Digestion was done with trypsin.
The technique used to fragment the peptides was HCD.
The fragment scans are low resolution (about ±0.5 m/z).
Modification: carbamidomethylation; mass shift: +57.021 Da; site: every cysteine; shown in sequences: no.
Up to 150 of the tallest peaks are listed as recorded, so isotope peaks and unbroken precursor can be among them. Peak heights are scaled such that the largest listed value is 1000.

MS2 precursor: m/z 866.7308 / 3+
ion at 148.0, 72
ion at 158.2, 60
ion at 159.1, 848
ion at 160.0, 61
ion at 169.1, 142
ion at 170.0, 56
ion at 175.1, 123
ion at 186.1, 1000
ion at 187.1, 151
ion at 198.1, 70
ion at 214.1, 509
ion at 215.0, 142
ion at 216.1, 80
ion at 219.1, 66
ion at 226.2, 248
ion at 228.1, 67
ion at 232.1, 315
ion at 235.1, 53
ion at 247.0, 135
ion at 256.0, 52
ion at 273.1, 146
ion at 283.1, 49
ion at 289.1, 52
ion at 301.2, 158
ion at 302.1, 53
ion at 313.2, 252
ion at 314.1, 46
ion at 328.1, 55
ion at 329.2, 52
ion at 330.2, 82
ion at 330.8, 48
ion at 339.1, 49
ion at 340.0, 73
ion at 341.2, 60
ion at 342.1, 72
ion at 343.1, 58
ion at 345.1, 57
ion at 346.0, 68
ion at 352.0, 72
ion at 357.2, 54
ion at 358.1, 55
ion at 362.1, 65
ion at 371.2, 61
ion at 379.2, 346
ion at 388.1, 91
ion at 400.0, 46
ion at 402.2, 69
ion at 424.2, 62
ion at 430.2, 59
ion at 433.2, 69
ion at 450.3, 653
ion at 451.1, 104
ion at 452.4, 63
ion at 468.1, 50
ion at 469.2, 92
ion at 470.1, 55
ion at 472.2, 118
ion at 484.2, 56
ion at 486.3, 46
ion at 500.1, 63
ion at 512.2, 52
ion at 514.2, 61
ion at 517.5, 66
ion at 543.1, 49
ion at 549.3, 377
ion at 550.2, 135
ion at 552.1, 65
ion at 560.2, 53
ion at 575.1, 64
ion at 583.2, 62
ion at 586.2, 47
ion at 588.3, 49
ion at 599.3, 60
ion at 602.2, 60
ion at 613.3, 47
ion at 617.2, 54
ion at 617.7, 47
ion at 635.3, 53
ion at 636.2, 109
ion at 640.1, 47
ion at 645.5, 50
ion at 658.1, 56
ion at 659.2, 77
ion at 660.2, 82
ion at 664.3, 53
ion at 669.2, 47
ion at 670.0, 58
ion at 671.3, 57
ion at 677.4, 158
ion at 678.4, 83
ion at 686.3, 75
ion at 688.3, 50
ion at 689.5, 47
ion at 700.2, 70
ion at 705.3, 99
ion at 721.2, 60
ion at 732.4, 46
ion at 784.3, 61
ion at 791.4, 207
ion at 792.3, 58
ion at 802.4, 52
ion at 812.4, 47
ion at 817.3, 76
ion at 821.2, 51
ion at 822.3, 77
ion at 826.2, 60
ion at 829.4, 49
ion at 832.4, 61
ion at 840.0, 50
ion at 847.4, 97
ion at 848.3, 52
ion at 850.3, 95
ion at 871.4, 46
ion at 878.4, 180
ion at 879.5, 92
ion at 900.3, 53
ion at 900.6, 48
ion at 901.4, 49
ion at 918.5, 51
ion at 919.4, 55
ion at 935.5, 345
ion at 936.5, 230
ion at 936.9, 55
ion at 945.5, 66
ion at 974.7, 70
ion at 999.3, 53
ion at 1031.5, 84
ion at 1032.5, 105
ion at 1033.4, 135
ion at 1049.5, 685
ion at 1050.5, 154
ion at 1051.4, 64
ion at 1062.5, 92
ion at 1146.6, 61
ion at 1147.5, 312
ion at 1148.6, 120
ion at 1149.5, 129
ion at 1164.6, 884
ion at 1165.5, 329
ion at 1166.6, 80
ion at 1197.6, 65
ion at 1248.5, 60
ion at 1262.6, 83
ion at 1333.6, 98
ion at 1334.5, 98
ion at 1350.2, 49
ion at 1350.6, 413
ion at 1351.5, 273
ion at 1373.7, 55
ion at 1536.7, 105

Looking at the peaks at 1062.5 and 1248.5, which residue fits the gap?
Subtraction gives 186.0, which matches the residue mass of tryptophan (W) (186.1).

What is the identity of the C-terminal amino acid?
R (arginine).

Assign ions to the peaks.
y1 at 175.1; y2 at 232.1; y3 at 379.2; y4 at 450.3; y5 at 549.3; y6 at 677.4; y7 at 791.4; y8 at 878.4; y9 at 935.5; y10 at 1049.5; y11 at 1164.6; y12 at 1350.6; y13 at 1536.7; b2 at 214.1; b3 at 313.2; b6 at 613.3; b7 at 700.2; b8 at 847.4; b10 at 1062.5; b11 at 1248.5; b14^2 at 832.4; y4-NH3 at 433.2; y10-H2O at 1031.5; y10-NH3 at 1032.5; y11-NH3 at 1147.5; y12-NH3 at 1333.6; b8-H2O at 829.4; a2 at 186.1; immonium W at 159.1; y4+i at 451.1; y5+i at 550.2; y6+i at 678.4; y7+i at 792.3; b8+i at 848.3; y8+i at 879.5; y9+i at 936.5; y10+i at 1050.5; y11-NH3+i at 1148.6; y11+i at 1165.5; y12-NH3+i at 1334.5; y12+i at 1351.5

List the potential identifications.
NVVDGQSFTNWWDNGSNQVAFGR
P(correct): 99%
Alternatives: none close